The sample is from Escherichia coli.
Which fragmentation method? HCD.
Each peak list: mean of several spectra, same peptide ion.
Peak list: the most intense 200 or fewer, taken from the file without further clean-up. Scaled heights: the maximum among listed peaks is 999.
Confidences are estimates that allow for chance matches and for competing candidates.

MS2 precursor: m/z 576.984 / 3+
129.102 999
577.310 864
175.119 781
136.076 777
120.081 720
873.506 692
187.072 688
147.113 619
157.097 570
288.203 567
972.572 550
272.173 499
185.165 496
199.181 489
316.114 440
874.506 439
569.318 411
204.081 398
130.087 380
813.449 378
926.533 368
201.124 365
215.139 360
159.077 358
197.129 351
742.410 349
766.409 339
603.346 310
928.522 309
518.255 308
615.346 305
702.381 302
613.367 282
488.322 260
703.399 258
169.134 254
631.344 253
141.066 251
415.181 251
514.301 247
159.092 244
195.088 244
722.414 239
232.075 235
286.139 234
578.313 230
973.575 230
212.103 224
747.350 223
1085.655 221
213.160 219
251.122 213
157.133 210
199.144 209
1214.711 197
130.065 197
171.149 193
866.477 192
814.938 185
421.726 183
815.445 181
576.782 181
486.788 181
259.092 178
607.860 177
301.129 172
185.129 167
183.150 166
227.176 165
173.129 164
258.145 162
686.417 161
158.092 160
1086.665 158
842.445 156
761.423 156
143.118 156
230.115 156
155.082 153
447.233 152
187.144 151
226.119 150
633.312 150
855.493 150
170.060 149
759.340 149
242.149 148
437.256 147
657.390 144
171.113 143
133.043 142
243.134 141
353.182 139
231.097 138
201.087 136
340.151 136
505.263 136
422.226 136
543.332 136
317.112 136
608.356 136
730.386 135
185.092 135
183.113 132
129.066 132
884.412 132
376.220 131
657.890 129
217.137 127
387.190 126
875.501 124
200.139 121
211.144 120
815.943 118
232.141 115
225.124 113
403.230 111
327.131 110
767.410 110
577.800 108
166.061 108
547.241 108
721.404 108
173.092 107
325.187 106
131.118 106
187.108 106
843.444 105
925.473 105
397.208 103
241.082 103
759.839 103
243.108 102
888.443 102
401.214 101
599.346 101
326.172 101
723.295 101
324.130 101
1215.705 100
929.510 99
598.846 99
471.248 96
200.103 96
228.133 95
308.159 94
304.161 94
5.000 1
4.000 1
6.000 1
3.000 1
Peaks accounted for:
| m/z | ion |
|---|---|
| 722.414 | y12²⁺ |
| 157.097 | b2 |
| 286.139 | b3 |
| 415.181 | b4 |
| 200.139 | y1-H2O |
| 201.124 | y1-NH3 |
| 599.346 | y10-H2O²⁺ |
| 633.312 | b12-NH3²⁺ |
| 129.102 | a2 |
| 258.145 | a3 |
| 387.190 | a4 |
Peptide matches:
1) VGEEVEIVGIKETQK[+71.0371]: 0.60
2) none of these: 0.40